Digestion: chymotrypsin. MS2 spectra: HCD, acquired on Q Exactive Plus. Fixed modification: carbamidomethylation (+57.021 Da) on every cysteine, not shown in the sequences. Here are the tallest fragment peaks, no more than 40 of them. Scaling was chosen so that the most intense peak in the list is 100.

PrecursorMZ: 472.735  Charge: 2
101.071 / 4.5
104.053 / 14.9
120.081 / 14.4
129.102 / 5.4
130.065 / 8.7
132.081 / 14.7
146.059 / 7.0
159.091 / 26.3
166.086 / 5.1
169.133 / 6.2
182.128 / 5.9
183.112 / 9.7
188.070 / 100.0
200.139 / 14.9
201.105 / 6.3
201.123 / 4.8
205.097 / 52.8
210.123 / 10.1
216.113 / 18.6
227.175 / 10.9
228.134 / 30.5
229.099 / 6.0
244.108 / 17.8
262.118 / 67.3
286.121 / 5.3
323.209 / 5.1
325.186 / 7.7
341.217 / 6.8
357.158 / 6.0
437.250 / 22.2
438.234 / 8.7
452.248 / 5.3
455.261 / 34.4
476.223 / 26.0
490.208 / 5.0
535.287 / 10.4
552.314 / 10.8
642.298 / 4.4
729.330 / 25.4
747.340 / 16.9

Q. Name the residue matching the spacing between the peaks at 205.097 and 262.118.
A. A residue mass of 57.021, that of glycine (G), matches the observed gap of 57.021.

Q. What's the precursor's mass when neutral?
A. With 1.00728 as the proton mass, (m/z − 1.00728) × 2 = 943.455 Da.

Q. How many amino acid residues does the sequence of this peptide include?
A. 8 residues.

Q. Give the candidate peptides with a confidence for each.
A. QVINPMGW (confident, 99%)

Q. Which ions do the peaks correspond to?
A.
a1: 101.071
immonium M: 104.053
immonium W: 159.091
a2: 200.139
int(PM-CO): 201.105
y1: 205.097
b2-H2O: 210.123
b2: 228.134
int(PM): 229.099
y2-H2O: 244.108
y2: 262.118
int(PMG): 286.121
b3-H2O: 323.209
int(INP): 325.186
b3: 341.217
b4-H2O: 437.250
b4-NH3: 438.234
b4: 455.261
y4: 490.208
b5-NH3: 535.287
b5: 552.314

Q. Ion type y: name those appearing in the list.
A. y1, y2 and y4.

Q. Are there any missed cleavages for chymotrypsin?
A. It has none.